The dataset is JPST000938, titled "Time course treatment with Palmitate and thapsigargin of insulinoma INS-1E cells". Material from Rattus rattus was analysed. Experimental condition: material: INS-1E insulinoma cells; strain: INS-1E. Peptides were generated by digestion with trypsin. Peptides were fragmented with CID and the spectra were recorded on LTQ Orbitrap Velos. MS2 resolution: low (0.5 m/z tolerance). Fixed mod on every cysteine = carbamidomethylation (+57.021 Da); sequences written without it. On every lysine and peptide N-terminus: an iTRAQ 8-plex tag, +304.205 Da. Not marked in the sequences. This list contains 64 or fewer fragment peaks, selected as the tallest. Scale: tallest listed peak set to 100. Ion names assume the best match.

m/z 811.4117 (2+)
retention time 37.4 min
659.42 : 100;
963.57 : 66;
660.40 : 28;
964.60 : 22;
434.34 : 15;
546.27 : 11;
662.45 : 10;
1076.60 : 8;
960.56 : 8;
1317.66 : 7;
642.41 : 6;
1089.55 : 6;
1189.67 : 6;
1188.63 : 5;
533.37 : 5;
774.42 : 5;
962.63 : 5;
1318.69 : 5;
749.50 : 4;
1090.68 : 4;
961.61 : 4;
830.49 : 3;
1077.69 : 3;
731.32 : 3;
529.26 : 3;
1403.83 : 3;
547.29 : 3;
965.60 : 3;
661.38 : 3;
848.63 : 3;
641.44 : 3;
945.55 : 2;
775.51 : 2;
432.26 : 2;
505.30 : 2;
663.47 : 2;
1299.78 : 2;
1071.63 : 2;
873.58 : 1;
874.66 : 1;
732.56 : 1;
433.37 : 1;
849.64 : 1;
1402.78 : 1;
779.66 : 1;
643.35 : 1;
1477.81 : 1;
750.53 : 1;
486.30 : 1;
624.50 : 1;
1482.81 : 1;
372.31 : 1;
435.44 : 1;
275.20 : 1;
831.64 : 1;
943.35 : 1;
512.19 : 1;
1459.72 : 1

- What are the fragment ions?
  y5	659.42
b6	963.57
y5 isotope	660.40
b6 isotope	964.60
b1	434.34
y4	546.27
b3	662.45
b7	1076.60
y8	960.56
y5-NH3	642.41
y9	1089.55
y10	1188.63
b2	533.37
y6	774.42
b4	749.50
y9 isotope	1090.68
y8 isotope	961.61
b5-H2O	830.49
b7 isotope	1077.69
b4-H2O	731.32
y4-NH3	529.26
y4 isotope	547.29
b5	848.63
y5-H2O	641.44
b6-H2O	945.55
y6 isotope	775.51
y3-NH3	432.26
b3 isotope	663.47
b5 isotope	849.64
y5-NH3 isotope	643.35
b4 isotope	750.53
b1 isotope	435.44
b5-H2O isotope	831.64

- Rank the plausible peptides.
  EVESVDLPNCR
ID confidence: 99%
Alternative assignments: none in contention

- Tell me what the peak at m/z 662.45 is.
  The peak at m/z 662.45 is the ion b3, which here means the first 3 residues (EVE), charge 1+.

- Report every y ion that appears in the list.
  y4, y5, y6, y8, y9 and y10.

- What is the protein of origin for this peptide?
  Serum paraoxonase/arylesterase 2 (Pon2, Q6AXM8, Rattus norvegicus), residues 33 to 43.